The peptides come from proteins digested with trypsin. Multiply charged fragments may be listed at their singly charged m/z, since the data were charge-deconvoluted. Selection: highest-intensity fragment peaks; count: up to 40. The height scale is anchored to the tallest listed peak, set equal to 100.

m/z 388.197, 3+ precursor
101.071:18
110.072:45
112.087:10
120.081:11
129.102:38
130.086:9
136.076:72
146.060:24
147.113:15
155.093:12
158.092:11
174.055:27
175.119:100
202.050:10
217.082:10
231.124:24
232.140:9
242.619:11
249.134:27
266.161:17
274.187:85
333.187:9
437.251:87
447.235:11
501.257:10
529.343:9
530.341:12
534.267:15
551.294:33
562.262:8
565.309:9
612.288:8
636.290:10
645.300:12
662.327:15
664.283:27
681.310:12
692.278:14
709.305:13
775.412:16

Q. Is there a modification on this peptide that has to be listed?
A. Yes. What should be reported: dioxidation on W3.

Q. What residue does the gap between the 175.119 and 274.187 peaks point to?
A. Here the gap is 99.068, a match for valine (V) with its residue mass of 99.068.

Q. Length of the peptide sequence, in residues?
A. It has 8 residues.

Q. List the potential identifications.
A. KHW[+31.9898]QNYVR (90%)

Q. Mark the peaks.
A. y1 = 175.119, y3 = 437.251, y2 = 274.187, imm(Y) = 136.076, imm(H) = 110.072, y4 = 551.294, b2-NH3 = 249.134, imm(Q) = 101.071, b2 = 266.161, y4-NH3 = 534.267, y5-NH3 = 662.327, b5-NH3 = 709.305, b3 2+ = 242.619, y1-NH3 = 158.092, imm(R-NH3) = 112.087, b4 = 612.288

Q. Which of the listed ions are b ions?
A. b2, b3 and b4.

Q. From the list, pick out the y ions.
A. y1, y2, y3 and y4.

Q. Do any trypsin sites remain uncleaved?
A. 1 missed, following K1.

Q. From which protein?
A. 60S ribosomal protein L13 (LOC104223789, A0A1U7W0P6, Nicotiana sylvestris), residues 14 to 21; it is shared, with other genes numbering 6.